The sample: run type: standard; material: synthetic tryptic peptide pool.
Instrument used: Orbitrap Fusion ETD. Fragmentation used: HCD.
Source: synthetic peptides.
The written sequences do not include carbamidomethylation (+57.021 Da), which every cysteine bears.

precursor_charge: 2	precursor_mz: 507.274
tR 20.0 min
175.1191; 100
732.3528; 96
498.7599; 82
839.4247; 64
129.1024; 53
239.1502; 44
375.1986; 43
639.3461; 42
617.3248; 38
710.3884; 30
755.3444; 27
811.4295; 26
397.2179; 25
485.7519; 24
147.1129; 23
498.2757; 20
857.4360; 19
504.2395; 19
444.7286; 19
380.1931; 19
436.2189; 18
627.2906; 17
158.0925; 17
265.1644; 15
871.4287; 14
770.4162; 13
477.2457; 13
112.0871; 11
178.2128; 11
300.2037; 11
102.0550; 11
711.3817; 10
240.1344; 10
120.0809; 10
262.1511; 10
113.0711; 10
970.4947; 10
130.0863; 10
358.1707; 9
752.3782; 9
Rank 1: (+26)-VRDLEAER (probable, 90%)
Modifications: an acetaldehyde adduct on the N-terminus
Calculated mass: 1012.5302 Da
Matched intensity: 66%
Measured neutral mass: 1012.533 Da
Order not fixed by the main ion series: none
What each peak is: [(102.0550, "E immonium"), (112.0871, "R-NH3 immonium"), (158.0925, "y1-NH3"), (175.1191, "y1"), (265.1644, "b2-NH3"), (358.1707, "y3-NH3"), (375.1986, "y3"), (380.1931, "b3-NH3"), (397.2179, "b3"), (436.2189, "y7-NH3++"), (444.7286, "y7++"), (498.7599, "precursor-NH3++"), (504.2395, "y4"), (617.3248, "y5"), (639.3461, "b5"), (710.3884, "b6"), (732.3528, "y6"), (811.4295, "a7"), (839.4247, "b7"), (871.4287, "y7-NH3")]